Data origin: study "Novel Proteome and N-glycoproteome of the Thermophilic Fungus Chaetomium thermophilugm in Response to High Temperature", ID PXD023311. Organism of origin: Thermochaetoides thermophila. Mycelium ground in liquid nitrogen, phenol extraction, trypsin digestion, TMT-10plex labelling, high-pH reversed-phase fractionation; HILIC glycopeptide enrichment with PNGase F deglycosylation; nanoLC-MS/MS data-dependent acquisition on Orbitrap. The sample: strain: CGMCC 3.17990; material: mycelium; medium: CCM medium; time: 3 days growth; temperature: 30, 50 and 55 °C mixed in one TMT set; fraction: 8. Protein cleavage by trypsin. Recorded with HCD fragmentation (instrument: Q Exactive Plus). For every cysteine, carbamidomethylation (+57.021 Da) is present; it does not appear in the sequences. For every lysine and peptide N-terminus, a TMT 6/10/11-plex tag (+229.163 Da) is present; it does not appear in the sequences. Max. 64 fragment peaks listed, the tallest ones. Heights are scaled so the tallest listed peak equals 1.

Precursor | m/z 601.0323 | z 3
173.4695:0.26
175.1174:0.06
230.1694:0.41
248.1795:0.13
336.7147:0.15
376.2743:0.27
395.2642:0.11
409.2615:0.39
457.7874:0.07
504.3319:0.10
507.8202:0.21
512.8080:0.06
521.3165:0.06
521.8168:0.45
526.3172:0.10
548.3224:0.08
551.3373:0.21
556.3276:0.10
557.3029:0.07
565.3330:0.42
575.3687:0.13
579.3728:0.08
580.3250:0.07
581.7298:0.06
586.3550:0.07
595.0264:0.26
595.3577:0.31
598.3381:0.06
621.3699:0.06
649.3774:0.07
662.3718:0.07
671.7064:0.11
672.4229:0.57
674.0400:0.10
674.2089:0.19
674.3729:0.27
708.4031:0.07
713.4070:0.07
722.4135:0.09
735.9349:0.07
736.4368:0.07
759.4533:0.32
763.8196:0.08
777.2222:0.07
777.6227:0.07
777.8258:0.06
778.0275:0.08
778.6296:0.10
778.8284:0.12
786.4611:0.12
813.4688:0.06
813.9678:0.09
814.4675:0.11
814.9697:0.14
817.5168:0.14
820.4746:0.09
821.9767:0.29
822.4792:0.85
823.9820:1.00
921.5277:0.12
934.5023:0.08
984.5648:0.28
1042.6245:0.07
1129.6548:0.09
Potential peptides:
1. TKEPQSPAQK 0.99
Mods: only the fixed ones; Formula: C71[13C]12H140N17[15N]3O23; Theoretical neutral mass: 1800.0714 Da; Intensity explained: 45%; Bonds covered: 9 of 9; From protein: Phosphoacetylglucosamine mutase (CTHT_0052760, G0SDR9); Protein positions: 402-411
Peak assignments: 230.17: intact tag, 336.71: y4++, 376.27: y1, 409.26: b3++, 457.79: b4++, 504.33: y2, 512.81: b5-H2O++, 521.82: b5++, 556.33: b6-H2O++, 557.30: y8++, 565.33: b6++, 575.37: y3, 595.03: precursor-H2O+++, 595.36: precursor-NH3+++, 649.38: b8++, 672.42: y4, 713.41: b9++, 735.93: y9++, 736.44: y9++ isotope, 759.45: y5, 817.52: b3, 984.56: y7, 1042.62: b5, 1129.65: b6